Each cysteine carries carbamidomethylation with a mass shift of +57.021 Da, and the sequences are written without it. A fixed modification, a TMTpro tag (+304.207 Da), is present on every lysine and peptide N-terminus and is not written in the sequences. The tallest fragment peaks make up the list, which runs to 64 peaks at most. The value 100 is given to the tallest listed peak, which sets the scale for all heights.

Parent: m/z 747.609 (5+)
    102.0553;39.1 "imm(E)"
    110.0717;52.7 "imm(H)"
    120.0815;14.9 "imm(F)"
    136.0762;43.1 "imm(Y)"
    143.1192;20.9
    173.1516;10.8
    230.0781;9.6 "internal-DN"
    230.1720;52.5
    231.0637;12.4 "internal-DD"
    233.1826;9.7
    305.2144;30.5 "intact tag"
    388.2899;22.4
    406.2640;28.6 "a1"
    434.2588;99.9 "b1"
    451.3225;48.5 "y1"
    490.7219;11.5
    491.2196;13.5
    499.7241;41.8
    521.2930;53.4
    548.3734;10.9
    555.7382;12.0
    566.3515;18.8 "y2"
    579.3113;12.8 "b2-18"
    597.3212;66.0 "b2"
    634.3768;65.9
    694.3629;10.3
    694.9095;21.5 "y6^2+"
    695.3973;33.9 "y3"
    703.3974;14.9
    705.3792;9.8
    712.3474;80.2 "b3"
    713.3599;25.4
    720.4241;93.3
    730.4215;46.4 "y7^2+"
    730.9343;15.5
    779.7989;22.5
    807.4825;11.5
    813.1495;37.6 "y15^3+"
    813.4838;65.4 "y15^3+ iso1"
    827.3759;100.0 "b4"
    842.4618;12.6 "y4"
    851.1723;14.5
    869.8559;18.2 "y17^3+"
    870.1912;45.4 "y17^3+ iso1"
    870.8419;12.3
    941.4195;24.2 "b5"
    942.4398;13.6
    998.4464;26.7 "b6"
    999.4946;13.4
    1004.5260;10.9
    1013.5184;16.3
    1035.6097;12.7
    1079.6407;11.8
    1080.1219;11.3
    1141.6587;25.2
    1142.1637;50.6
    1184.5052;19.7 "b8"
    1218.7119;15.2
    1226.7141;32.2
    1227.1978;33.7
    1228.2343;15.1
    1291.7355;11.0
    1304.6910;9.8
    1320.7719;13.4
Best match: EYDDNGEGITIFRPLHLANKFEDK, probability 99%
Molecular formula: C150[13C]21H264N36[15N]6O50; Calculated mass: 3732.9933 Da; Protein: Protein disulfide-isomerase A3 (Pdia3, P27773); Neutral mass: 3733.009 Da; Residues the ladder does not order: T10-L17, N19-K20

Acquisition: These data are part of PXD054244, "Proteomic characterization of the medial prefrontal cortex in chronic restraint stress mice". Origin (species): Mus musculus. The sample: material: medial prefrontal cortex. Digestion was done with trypsin. Measurements were performed with Orbitrap Fusion Lumos as the instrument.